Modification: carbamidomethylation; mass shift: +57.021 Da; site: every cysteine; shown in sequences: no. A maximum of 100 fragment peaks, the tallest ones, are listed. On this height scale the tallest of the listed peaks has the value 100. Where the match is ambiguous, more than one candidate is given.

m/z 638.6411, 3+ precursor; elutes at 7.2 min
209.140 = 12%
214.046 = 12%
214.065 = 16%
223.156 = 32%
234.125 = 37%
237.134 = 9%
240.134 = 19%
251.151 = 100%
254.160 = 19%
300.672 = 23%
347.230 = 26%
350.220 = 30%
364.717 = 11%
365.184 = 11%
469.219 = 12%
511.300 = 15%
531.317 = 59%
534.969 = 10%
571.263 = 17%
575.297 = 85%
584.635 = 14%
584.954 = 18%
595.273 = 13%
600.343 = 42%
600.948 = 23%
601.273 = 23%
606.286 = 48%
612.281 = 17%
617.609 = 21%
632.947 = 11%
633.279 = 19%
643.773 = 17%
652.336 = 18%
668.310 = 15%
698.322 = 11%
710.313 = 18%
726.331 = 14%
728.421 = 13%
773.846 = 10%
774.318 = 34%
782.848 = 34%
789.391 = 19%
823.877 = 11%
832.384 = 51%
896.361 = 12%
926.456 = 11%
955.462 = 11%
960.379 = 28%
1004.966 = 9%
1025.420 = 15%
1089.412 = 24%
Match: LHVNDASHNHHSK[+72.0211]MSK
Confidence: weak
Measured neutral mass: 1912.901 Da
Matched peaks:
| m/z | ion |
|---|---|
| 365.184 | y3 +MSK |
| 652.336 | y5 +SK[+72.0211] |
| 789.391 | y6 +H |
| 926.456 | y7 +H |
| 668.310 | y11^2 |
| 782.848 | y13^2 +ND |
| 832.384 | y14^2 +V |
| 600.948 | y15^3 +H |
| 251.151 | b2 +LH |
| 350.220 | b3 +V |
| 773.846 | y13-18^2 |
| 823.877 | y14-17^2 |
| 223.156 | a2 |

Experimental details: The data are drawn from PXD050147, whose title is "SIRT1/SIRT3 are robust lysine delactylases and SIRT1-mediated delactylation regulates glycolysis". The specimen is from Homo sapiens. Sample details: strain: HepG2; material: cells; health: hepatoblastoma; genotype: SIRT1 knockout; extract: lysine lactylation peptide enrichment (pan anti-Kla). Digestion of the proteins employed trypsin. Instrument = Q Exactive HF; fragmentation = HCD.